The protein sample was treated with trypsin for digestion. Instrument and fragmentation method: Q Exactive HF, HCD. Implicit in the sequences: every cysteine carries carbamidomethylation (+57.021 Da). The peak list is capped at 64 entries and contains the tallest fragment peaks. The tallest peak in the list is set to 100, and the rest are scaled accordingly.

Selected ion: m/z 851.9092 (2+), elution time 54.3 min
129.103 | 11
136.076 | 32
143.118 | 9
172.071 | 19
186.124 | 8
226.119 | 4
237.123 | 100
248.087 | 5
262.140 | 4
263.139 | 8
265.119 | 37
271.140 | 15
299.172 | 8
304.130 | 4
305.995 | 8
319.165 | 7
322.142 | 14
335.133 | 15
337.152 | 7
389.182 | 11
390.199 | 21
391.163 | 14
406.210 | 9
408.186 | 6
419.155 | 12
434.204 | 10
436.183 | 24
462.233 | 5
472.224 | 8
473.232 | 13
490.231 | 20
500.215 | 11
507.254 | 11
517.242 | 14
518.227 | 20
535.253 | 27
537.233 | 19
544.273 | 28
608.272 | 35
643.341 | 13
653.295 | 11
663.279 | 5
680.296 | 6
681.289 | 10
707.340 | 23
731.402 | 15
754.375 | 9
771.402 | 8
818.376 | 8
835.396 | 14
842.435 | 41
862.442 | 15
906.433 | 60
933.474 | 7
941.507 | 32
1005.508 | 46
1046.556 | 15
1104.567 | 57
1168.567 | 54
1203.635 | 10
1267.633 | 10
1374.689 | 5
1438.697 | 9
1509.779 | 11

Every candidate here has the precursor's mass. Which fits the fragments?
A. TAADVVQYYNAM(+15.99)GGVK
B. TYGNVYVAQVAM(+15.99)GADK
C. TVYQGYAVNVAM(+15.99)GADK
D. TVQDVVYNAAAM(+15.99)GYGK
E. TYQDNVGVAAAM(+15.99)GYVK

Answer: B

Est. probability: 0.99
Peak identities: 237.123 = a2, 906.433 = y9, 1104.567 = y11-CH4SO, 1168.567 = y11, 1005.508 = y10, 842.435 = y9-CH4SO, 265.119 = b2, 608.272 = y6, 941.507 = y10-CH4SO, 136.076 = imm Y, 544.273 = y6-CH4SO, 535.253 = b5, 436.183 = b4, 707.340 = y7, 390.199 = y4, 518.227 = b5-NH3, 172.071 = int. GN, 537.233 = y5, 335.133 = int. YGN, 271.140 = int. GNV, 322.142 = b3, 517.242 = b5-H2O, 835.396 = y8, 473.232 = y5-CH4SO, 643.341 = y7-CH4SO, 419.155 = b4-NH3, 507.254 = a5, 129.103 = y1-H2O, 681.289 = b6-NH3, 434.204 = int. YGNV, 1267.633 = y12, 1203.635 = y12-CH4SO, 1438.697 = y14, 818.376 = y8-NH3, 263.139 = int. VY, 299.172 = int. VAQ, 771.402 = y8-CH4SO, 408.186 = a4, 680.296 = b6-H2O, 462.233 = int. YVAQ, 262.140 = y2, 304.130 = b3-H2O